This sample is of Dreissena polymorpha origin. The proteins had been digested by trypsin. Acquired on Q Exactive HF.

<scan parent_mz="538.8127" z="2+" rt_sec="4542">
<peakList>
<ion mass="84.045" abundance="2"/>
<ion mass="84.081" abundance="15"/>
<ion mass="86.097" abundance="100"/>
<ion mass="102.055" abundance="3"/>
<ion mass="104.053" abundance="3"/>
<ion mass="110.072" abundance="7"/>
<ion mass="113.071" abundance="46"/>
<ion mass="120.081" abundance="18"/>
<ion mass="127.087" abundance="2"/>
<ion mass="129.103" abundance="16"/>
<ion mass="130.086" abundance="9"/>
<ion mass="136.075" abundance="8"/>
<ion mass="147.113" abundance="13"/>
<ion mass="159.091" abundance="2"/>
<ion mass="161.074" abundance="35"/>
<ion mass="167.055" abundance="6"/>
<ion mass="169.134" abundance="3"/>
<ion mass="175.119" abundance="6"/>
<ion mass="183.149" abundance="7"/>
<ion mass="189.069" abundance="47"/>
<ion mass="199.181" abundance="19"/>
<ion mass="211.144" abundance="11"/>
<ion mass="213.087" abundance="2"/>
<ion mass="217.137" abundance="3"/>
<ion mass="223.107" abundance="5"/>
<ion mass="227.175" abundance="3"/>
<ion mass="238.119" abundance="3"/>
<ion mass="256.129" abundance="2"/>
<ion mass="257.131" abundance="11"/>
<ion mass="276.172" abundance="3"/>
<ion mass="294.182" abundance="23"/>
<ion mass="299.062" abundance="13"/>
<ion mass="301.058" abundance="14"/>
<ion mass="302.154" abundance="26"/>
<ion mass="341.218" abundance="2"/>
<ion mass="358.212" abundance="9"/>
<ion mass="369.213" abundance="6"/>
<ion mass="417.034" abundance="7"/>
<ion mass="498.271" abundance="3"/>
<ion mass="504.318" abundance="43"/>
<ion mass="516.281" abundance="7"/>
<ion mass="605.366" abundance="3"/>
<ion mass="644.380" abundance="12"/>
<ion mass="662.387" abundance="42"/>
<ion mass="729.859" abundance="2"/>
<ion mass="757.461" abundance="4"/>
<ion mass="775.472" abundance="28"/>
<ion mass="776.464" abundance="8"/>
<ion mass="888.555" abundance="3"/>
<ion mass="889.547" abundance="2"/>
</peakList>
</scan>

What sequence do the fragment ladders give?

Since the precursor at m/z 538.8127 has charge 2+, its neutral mass is 1075.611 Da.

y fragments, read from the C-terminus, starting with one water and one proton (19.018):
y1 147.113: +128.095 = K
y2 294.182: +147.069 = F
y4 504.318: +210.136 = perhaps L/I + P (order unknown)
y5 605.366: +101.048 = T
y6 662.387: +57.021 = G
y7 775.472: +113.085 = L/I
y8 888.555: +113.083 = L/I
Remaining mass between the last y ion and MH+: 188.06 = perhaps G + M, or S + T (order unknown)

b series, N-terminal end first, starting from the mass of a proton (1.007):
b2 189.069: +188.062 = perhaps G + M, or S + T (order unknown)
b3 302.154: +113.085 = L/I

These singly charged ions give only part of the sequence: <188.062>LLGT<210.136>FK. I and L are not distinguished.

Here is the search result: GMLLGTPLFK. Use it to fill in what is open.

GM accounts for the 188.062 gap (calc. 188.062).
PL accounts for the 210.136 gap (calc. 210.137).
The peptide's calculated mass is 1075.610 Da.

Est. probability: 99%
Peak assignments: 84.081 [imm. K-NH3]; 86.097 [imm. L/I]; 104.053 [imm. M]; 120.081 [imm. F]; 129.103 [y1-H2O]; 130.086 [y1-NH3]; 147.113 [y1]; 161.074 [a2]; 183.149 [internal PL-CO]; 189.069 [b2]; 199.181 [internal LL-CO]; 211.144 [internal PL]; 227.175 [internal LL]; 238.119 [internal GTP-H2O]; 256.129 [internal GTP]; 276.172 [y2-H2O]; 294.182 [y2]; 302.154 [b3]; 358.212 [internal PLF]; 369.213 [internal LGTP]; 504.318 [y4]; 605.366 [y5]; 644.380 [y6-H2O]; 662.387 [y6]; 757.461 [y7-H2O]; 775.472 [y7]; 888.555 [y8]